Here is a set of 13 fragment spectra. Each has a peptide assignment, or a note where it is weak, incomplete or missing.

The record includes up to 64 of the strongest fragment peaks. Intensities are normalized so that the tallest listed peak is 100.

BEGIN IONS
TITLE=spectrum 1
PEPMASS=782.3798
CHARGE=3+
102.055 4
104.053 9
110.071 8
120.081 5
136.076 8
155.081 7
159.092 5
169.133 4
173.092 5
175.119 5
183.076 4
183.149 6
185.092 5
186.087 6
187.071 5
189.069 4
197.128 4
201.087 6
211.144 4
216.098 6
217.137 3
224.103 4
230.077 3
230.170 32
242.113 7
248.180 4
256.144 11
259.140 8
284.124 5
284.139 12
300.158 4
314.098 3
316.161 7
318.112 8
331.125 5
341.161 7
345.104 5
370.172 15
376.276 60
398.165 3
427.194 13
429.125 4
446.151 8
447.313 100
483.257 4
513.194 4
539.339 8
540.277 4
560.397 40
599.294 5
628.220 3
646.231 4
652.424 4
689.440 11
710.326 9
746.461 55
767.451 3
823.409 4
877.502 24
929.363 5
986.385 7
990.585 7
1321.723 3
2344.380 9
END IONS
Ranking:
* EATNDDPWGPSGQLMGEIAK(tmt), 99%
Bond coverage: 11 of 19 | Neutral mass: 2344.118 Da
Interpreted peaks: 447.313 y2, 376.276 y1, 746.461 y5, 560.397 y3, 230.170 whole tag, 877.502 y6, 370.172 int PSGQ, 284.139 int PW, 256.144 int PW-CO, 689.440 y4, 104.053 imm M, 446.151 int TNDD, 318.112 int MGE, 990.585 y7, 986.385 b9, 242.113 int GPS, 341.161 int PWG, 155.081 int GP, 186.087 int GQ, 216.098 int TN, 201.087 b2, 159.092 imm W, 185.092 int PS, 187.071 int GE, 284.124 b3-H2O, 929.363 b8, 173.092 a2, 331.125 int TND, 345.104 int NDD, 224.103 int GPS-H2O, 189.069 int MG, 483.257 int PSGQL, 646.231 b6, 102.055 a1, 183.076 b2-H2O, 513.194 b5-H2O, 628.220 b6-H2O, 230.077 int ND, 398.165 b4-H2O

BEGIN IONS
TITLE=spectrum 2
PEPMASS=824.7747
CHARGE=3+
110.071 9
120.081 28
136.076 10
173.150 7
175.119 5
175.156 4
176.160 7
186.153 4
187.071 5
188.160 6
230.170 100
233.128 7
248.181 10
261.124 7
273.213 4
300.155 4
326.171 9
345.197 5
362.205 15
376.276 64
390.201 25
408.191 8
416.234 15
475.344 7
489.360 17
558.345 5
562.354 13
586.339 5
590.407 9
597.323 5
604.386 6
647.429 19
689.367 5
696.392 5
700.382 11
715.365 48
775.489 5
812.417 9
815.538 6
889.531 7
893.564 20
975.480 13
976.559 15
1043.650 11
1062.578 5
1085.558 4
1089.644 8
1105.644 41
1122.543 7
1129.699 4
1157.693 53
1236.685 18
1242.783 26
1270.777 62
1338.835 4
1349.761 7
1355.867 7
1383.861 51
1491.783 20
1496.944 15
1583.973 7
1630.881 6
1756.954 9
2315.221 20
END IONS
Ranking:
* (tmt)-C(cam)PLDPYFIMPDK(tmt)C(cam)K(tmt) via the M+1 peak, 99%
Bond coverage: 9 of 13 | Neutral mass: 2471.302 Da (M+1 peak)
Interpreted peaks: 230.170 whole tag, 376.276 y1, 715.365 b4, 1105.644 y5, 120.081 imm F, 390.201 b1, 893.564 y3, 1236.685 y6, 362.205 a1, 975.480 b6, 136.076 imm Y, 326.171 int PLD, 812.417 b5, 1756.954 y10, 408.191 int PYF, 1122.543 b7, 1349.761 y7

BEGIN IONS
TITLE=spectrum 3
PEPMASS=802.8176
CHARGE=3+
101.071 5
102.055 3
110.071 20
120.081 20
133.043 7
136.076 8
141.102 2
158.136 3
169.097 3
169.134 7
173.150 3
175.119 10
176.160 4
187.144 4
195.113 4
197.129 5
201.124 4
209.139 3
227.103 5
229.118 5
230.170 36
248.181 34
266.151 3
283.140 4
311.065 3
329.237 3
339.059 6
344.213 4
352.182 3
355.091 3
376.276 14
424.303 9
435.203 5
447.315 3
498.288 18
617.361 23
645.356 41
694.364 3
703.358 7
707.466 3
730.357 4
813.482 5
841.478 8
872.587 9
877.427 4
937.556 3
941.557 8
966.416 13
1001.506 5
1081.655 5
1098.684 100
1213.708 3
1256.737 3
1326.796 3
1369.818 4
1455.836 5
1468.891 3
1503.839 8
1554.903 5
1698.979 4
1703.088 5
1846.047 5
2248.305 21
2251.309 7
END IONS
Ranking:
* (tmt)-SRDDVPK(tmt)LVTEFLAK(tmt) via the M+1 peak, 90%
Bond coverage: 8 of 14 | Neutral mass: 2405.431 Da (M+1 peak)
Interpreted peaks: 230.170 whole tag, 120.081 imm F, 376.276 y1, 841.478 b11-NH3²⁺, 703.358 b4, 1846.047 b12, 1703.088 y11, 1698.979 b11, 1369.818 b8, 1256.737 b7, 937.556 y6, 707.466 y4, 1468.891 b9, 352.182 b4²⁺, 102.055 imm E, 447.315 y2

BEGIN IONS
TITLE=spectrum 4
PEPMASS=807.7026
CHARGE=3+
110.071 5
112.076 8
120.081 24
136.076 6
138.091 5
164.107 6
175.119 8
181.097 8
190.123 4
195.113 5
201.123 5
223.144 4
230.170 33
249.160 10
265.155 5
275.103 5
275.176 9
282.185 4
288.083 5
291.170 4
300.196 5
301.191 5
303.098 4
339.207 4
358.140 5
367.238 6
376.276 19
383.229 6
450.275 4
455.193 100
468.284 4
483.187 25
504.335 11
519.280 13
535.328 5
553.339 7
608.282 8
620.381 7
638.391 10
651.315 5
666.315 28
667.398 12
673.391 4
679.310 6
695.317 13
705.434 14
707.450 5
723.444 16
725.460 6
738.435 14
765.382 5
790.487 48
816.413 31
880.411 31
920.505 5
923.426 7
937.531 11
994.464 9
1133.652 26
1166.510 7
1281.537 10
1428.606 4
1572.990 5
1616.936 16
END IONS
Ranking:
* (tmt)-TMGM(ox)VDIFN(deam)GDADLSGMTGSR, 95%
Bond coverage: 12 of 20 | Neutral mass: 2420.086 Da
Interpreted peaks: 230.170 whole tag, 816.413 b6-CH4SO, 880.411 b6, 666.315 b4, 120.081 imm F, 519.280 b3, 695.317 y7, 1281.537 y13, 994.464 y10, 608.282 y6, 175.119 y1, 923.426 y9, 1166.510 y12, 288.083 int N(deam)GD, 765.382 b5, 1428.606 y14

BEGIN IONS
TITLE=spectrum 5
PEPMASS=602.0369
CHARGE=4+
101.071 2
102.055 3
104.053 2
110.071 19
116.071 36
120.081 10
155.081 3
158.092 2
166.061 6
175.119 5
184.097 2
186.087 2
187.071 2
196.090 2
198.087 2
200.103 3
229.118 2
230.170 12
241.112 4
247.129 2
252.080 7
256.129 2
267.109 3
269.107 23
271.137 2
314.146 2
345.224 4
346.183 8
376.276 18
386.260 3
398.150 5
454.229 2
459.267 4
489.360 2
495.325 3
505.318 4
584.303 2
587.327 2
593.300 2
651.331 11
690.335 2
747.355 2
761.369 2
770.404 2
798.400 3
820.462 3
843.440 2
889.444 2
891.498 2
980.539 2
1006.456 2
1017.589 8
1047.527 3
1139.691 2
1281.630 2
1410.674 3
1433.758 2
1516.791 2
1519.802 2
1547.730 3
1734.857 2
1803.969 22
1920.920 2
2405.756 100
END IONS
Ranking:
* MHEGDEGPGHHHK(tmt)PGLGEGTP, 60%
* anything else, 40%
Neutral mass: 2404.118 Da
Interpreted peaks: 116.071 y1, 269.107 b2, 110.071 imm H, 230.170 whole tag, 398.150 b3, 241.112 a2, 102.055 imm E, 256.129 y3-H2O, 104.053 imm M, 454.229 int PGLGE

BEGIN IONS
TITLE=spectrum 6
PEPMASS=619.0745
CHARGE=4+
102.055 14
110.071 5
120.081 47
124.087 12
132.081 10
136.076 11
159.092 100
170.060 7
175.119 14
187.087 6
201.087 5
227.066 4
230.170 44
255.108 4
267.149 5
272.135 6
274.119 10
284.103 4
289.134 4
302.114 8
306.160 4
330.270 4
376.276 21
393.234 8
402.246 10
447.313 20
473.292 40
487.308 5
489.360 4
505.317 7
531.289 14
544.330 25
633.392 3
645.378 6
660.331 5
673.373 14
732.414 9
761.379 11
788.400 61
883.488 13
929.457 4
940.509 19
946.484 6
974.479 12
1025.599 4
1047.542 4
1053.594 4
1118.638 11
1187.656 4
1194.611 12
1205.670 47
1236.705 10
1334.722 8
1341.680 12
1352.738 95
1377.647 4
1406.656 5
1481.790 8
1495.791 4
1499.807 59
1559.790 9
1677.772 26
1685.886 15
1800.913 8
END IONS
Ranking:
* K(tmt)DAEDWFFSK(tmt)TEELNR, 75%
* (tmt)-KDAEDWFFSK(tmt)TEELNR, 25%
Neutral mass: 2472.269 Da
Interpreted peaks, assuming the first: 159.092 imm W, 1352.738 y9, 788.400 b5, 1499.807 y10, 120.081 imm F, 1205.670 y8, 230.170 whole tag, 473.292 b2, 544.330 b3, 1685.886 y11, 175.119 y1, 673.373 b4, 102.055 imm E, 531.289 y4, 974.479 b6, 761.379 y6, 1118.638 y7, 274.119 int DW-CO, 402.246 y3, 1481.790 y10-H2O, 1334.722 y9-H2O, 1800.913 y12, 302.114 int DW, 272.135 y2-NH3, 645.378 a4, 946.484 a6, 660.331 y5, 201.087 int AE, 330.270 a1, 1187.656 y8-H2O

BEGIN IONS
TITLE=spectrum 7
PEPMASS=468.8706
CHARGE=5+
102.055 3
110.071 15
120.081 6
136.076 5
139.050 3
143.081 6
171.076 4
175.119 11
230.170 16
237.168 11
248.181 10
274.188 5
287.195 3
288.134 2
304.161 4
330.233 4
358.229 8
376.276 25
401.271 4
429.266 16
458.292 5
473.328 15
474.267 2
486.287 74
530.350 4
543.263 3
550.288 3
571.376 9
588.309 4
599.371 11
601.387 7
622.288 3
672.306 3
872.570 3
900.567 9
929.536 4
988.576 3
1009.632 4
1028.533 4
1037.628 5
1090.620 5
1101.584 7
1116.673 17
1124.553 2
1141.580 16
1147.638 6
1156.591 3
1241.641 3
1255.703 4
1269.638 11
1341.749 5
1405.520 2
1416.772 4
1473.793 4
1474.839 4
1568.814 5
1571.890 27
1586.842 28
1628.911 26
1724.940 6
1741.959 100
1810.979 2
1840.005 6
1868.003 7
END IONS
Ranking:
* (tmt)-GAAGLP(ox)GP(ox)K(tmt)GDRGDAGPK(tmt), 75%
* anything else, 25%
Neutral mass: 2339.317 Da
Interpreted peaks: 1741.959 y13, 486.287 b4, 1571.890 y11, 1628.911 y12, 376.276 y1, 429.266 b3, 230.170 whole tag, 473.328 y2, 599.371 b5, 237.168 y2²⁺, 571.376 a5, 358.229 b2, 1101.584 y9, 1868.003 b16, 601.387 y4, 1724.940 y13-NH3, 143.081 int AA, 1840.005 a16, 458.292 a4, 929.536 y7, 171.076 int P(ox)G, 401.271 a3, 330.233 a2, 530.350 y3, 287.195 b1, 1810.979 b15

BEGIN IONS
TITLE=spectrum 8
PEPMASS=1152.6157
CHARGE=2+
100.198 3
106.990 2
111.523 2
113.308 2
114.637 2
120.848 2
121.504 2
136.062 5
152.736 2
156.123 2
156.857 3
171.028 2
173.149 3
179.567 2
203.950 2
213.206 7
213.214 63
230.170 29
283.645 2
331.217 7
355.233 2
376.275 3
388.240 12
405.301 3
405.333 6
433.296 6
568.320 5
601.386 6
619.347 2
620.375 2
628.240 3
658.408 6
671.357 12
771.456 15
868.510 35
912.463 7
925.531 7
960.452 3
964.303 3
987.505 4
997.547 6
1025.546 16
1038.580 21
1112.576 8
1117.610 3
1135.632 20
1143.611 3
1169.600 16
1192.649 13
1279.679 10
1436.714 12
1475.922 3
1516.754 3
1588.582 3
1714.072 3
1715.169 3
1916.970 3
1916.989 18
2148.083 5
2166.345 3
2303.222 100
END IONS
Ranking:
* (tmt)-TGP(ox)P(ox)GPSGISGPP(ox)GPP(ox)GPAGK(tmt), 70%
* anything else, 30%
Neutral mass: 2303.217 Da
Interpreted peaks: 868.510 y7, 230.170 whole tag, 1038.580 y9, 1135.632 y10, 1916.989 y19, 1169.600 b11, 1025.546 b9, 771.456 y6, 1192.649 y11, 671.357 b5, 1436.714 b14, 388.240 b2, 1279.679 y12, 1112.576 b10, 925.531 y8, 912.463 b8, 331.217 b1, 658.408 y5, 433.296 y2, 601.386 y4, 997.547 a9, 568.320 y10²⁺, 987.505 y20²⁺, 376.275 y1, 1143.611 p-H2O²⁺

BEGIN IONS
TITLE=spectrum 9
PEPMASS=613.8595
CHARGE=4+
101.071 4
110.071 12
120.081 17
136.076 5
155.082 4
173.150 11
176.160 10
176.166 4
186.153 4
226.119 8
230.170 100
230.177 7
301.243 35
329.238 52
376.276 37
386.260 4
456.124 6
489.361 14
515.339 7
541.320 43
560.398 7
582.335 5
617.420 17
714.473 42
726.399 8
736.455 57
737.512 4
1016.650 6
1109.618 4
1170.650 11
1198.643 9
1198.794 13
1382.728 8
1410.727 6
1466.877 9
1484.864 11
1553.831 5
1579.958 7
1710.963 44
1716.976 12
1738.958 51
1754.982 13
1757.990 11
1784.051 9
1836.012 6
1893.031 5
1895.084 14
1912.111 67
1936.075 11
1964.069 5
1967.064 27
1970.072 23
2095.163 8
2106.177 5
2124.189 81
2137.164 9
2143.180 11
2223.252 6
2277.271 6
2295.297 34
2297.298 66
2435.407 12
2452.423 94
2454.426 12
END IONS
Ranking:
* (tmt)-VPDQGFIK(tmt)FPEPGAIK(tmt) + a sodium ion in place of a proton (+21.982 Da) (site open), 90%
Neutral mass: 2451.409 Da
Interpreted peaks: 230.170 whole tag, 2452.423 p, 2124.189 y15, 1912.111 y13, 329.238 b1, 1738.958 b11, 1710.963 a11, 541.320 b3, 714.473 y5, 376.276 y1, 301.243 a1, 120.081 imm F, 617.420 y4, 1895.084 y13-NH3, 489.361 y2, 1936.075 a14, 1466.877 y9, 1784.051 y12, 726.399 b5, 226.119 int PGA, 1579.958 y10, 560.398 y3, 1836.012 b12, 2106.177 y15-H2O, 1893.031 b13, 1964.069 b14, 101.071 imm Q, 1109.618 y8, 155.082 int PG

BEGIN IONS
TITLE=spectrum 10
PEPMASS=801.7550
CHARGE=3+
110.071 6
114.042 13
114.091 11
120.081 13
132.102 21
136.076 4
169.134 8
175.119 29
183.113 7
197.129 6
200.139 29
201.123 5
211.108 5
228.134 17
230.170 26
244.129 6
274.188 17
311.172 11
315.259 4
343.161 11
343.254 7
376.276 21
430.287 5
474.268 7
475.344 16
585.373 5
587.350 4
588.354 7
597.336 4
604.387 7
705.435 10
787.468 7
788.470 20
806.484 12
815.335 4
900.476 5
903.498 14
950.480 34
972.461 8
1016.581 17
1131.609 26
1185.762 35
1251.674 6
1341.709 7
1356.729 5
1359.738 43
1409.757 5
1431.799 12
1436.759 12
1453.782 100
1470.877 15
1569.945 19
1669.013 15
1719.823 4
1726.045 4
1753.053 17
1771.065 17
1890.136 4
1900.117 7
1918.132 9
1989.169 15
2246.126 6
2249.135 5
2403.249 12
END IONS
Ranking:
* (tmt)-LSYQNDPPFGSYVVPITVR plus a sodium ion in place of a proton (+21.982 Da), site not determined, 40%
* anything else, 60%
Neutral mass: 2402.243 Da
Interpreted peaks: 175.119 y1, 230.170 whole tag, 1016.581 y9-NH3, 274.188 y2, 120.081 imm F, 1431.799 y13, 2403.249 p, 972.461 b6, 343.254 b1, 430.287 b2, 585.373 y5, 136.076 imm Y, 315.259 a1, 1719.823 b13

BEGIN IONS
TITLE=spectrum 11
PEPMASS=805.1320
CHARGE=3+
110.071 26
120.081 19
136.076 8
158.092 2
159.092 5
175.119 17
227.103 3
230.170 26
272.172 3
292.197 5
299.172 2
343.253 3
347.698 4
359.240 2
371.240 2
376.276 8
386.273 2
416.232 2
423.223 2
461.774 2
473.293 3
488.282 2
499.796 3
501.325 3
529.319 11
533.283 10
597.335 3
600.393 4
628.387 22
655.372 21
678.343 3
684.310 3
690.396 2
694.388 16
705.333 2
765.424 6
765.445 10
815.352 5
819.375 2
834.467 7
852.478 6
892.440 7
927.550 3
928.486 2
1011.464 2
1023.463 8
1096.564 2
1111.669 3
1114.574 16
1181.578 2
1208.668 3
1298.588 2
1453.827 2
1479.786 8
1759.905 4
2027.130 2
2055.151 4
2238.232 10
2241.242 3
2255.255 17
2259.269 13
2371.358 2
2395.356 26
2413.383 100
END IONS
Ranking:
* (tmt)-RVELEAALQQ(deam)AK(tmt)EELAR, 45%
* (tmt)-RVELEAALQ(deam)QAK(tmt)EELAR, 40%
* anything else, 15%
Neutral mass: 2412.374 Da
Interpreted peaks, assuming the first: 2413.383 p, 230.170 whole tag, 175.119 y1, 2055.151 b14, 499.796 b7²⁺, 1111.669 b8, 927.550 b6, 359.240 y3, 386.273 b1, 158.092 y1-NH3, 488.282 y4

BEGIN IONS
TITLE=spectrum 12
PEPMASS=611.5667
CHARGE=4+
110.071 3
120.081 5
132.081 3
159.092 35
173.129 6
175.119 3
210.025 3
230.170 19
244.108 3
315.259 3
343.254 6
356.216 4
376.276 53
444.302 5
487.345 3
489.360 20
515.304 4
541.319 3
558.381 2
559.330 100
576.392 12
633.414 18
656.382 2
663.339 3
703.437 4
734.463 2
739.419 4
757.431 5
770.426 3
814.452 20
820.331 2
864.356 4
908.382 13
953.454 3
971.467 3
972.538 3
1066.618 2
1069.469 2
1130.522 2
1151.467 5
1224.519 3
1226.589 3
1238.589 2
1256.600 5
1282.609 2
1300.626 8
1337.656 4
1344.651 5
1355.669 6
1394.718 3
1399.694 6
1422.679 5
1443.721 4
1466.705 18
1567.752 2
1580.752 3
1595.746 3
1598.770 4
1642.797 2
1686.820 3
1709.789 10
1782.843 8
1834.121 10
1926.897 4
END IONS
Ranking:
* (tmt)-LTDPTGWVTIDENTGSIK(tmt) with a calcium ion in place of two protons (+37.947 Da); the site is not settled, 90%
Neutral mass: 2442.238 Da
Interpreted peaks: 559.330 b3, 376.276 y1, 159.092 imm W, 489.360 y2, 814.452 b6, 230.170 whole tag, 633.414 y4, 576.392 y3, 1709.789 b13, 343.254 b1, 1344.651 y10, 757.431 b5, 444.302 b2, 739.419 b5-H2O, 1443.721 y11, 244.108 int GW, 1595.746 b12, 1686.820 y13, 315.259 a1, 1226.589 y9-NH3, 541.319 b3-H2O, 734.463 y5, 656.382 b4, 1130.522 y8, 1567.752 a12, 558.381 y3-H2O

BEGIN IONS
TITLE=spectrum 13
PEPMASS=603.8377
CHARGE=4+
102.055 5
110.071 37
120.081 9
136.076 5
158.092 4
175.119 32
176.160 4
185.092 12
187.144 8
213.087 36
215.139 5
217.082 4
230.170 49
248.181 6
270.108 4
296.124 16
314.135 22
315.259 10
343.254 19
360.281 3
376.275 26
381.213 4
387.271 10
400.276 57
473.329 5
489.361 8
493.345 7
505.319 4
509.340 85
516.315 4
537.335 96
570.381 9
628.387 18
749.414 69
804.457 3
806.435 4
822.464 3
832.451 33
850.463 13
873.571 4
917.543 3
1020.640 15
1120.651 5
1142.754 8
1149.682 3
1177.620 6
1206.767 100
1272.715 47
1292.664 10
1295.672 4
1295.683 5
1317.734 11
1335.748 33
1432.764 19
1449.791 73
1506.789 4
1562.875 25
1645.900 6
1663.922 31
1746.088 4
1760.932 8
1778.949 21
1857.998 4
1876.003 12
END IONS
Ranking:
* (tmt)-LGHPDTLNQ(deam)GEFK(tmt)ELVR, 55%
* (tmt)-LGHPDTLN(deam)QGEFK(tmt)ELVR, 40%
Neutral mass: 2411.322 Da
Interpreted peaks, assuming the first: 537.335 b3, 509.340 a3, 1449.791 y10, 749.414 b5, 400.276 b2, 230.170 whole tag, 110.071 imm H, 213.087 int PD, 1335.748 y9, 175.119 y1, 1663.922 y12, 1562.875 y11, 314.135 int PDT, 1778.949 y13, 1432.764 y10-NH3, 343.254 b1, 296.124 int PDT-H2O, 1020.640 y6, 850.463 b6, 185.092 int PD-CO, 1876.003 y14, 1317.734 y9-H2O, 315.259 a1, 387.271 y3, 120.081 imm F, 1760.932 y13-H2O, 187.144 int TL-CO, 1645.900 y12-H2O, 215.139 int TL, 102.055 imm E, 516.315 y4, 158.092 y1-NH3, 217.082 int DT, 873.571 y5, 1857.998 y14-H2O, 822.464 a6, 1149.682 y7

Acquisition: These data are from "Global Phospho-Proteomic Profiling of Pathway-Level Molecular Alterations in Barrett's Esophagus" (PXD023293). The sample was prepared from Homo sapiens. Protein cleavage by trypsin. MS/MS acquired on Q Exactive HF-X. Peaks come from MaxQuant's processed lists, in which most multiply charged fragments are given as 1+.